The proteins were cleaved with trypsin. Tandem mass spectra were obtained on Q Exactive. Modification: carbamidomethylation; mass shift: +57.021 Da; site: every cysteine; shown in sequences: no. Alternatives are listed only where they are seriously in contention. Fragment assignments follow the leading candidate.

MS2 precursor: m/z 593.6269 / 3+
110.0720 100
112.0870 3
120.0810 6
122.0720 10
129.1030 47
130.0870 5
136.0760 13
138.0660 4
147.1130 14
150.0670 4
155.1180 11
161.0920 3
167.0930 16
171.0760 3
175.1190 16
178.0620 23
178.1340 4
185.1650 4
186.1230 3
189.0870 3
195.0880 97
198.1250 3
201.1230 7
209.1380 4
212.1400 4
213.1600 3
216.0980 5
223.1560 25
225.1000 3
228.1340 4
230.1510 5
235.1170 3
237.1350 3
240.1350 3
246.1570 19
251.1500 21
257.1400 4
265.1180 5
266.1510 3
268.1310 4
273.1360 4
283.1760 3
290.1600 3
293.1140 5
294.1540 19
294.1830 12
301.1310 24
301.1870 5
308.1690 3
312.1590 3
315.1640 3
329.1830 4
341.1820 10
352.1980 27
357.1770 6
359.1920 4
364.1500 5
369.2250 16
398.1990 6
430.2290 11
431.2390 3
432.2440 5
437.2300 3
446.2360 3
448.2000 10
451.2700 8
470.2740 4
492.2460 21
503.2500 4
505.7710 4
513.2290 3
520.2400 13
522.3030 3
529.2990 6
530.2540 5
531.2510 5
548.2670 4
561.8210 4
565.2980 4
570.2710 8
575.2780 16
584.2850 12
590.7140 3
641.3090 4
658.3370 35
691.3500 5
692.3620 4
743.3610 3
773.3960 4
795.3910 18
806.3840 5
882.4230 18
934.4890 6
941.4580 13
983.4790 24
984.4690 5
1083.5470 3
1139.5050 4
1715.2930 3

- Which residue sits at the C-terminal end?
  The residue is arginine (R).

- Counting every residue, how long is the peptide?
  Residues: 17.

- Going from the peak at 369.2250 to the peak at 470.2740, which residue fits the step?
  Here the gap is 101.0490, a match for threonine (T) with its residue mass of 101.0477.

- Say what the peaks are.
  y1 175.1190 | y3 369.2250 | y4 470.2740 | y6 658.3370 | y7 795.3910 | y7^2 398.1990 | y8 882.4230 | y9 983.4790 | y9^2 492.2460 | y14^2 743.3610 | b2 195.0880 | b3 294.1540 | b10 984.4690 | y3-NH3 352.1980 | y5-NH3 584.2850 | y6-NH3 641.3090 | a2 167.0930 | int(TS-CO) 161.0920 | int(TS-H2O) 171.0760 | int(TS) 189.0870 | int(VT) 201.1230 | int(HV-CO) 209.1380 | int(TN) 216.0980 | int(SH) 225.1000 | int(HV) 237.1350 | int(TNV) 315.1640 | imm. H 110.0720 | imm. R-NH3 112.0870

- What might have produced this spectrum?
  {"GHVTSTNVTSHGMTPPR": "99%"}

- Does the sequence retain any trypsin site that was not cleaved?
  No, none.

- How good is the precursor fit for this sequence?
  Expected m/z 593.6249; deviation +3.3 ppm.